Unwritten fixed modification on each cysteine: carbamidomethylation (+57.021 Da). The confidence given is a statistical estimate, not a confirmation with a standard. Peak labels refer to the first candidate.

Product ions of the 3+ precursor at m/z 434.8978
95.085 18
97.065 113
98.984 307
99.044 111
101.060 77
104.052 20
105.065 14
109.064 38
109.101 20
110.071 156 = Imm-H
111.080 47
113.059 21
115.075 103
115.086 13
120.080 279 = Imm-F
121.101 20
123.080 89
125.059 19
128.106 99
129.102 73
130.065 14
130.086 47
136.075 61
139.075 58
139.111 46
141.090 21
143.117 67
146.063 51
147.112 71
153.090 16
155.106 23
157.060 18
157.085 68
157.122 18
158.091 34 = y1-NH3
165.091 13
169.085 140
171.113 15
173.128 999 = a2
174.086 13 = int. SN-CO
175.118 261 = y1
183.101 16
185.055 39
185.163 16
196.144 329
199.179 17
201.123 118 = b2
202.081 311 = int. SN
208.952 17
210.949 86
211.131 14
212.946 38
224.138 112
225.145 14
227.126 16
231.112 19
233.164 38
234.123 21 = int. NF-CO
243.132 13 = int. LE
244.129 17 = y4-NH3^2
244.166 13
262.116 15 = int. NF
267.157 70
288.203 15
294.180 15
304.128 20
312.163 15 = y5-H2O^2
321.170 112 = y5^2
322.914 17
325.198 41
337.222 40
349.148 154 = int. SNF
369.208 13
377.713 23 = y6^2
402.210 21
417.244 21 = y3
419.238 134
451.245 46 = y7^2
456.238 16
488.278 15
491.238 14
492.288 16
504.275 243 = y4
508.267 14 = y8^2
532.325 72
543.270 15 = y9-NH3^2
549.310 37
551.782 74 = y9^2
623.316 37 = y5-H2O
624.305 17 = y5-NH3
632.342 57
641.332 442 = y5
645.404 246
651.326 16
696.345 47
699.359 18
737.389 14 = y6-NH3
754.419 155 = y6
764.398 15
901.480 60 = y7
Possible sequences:
#1 SISNFLHSLER - almost certain
Mods: none
Molecular formula: C57H91N17O18
Calculated mass: 1301.6728 Da
Explained intensity: 50%
Observed mass: 1301.672 Da
Residues whose order the peaks leave open: S1-I2, L9-E10

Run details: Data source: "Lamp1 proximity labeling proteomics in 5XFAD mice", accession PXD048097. The sample under study is from Mus musculus. Sample conditions: treatment: proximity labeling with Lamp1 bait. The digest was prepared with trypsin. Peptides were fragmented with HCD and the spectra were recorded on Q Exactive.